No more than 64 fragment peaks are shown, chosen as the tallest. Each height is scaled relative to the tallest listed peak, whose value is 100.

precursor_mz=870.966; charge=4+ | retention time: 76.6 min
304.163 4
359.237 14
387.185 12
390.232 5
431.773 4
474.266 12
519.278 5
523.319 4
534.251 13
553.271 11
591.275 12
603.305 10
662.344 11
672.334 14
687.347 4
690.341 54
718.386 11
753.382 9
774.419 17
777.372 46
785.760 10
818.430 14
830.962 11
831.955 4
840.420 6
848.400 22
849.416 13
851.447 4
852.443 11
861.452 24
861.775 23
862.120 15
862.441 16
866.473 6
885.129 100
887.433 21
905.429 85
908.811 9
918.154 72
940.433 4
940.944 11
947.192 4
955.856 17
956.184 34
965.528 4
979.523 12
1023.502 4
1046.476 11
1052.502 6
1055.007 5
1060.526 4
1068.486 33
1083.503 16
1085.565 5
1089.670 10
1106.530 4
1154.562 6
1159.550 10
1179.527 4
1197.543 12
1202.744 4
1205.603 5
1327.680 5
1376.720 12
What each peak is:
y9	887.433
y20(2+)	1083.503
y19-NH3(2+)	1046.476
b10	1089.670
parent-H2O(4+)	866.473
y19(2+)	1055.007
y4	390.232
y5	519.278
y17(2+)	940.433
b5	523.319
b11	1202.744
Possible identities: {"LNPVVKPLEVLLGQTITKLDDC(cam)M(ox)GPDVEAATK": 0.90}
Protein: Phosphoglycerate kinase (PGK2, Q9LLY5); Residues: 124-155; Protein's organism: Phaeodactylum tricornutum; Measured neutral mass: 3479.835 Da

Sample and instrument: Source organism: Phaeodactylum tricornutum. Recorded for this sample: material: cells. Proteolysis: trypsin. The instrument in this experiment was Q Exactive Plus.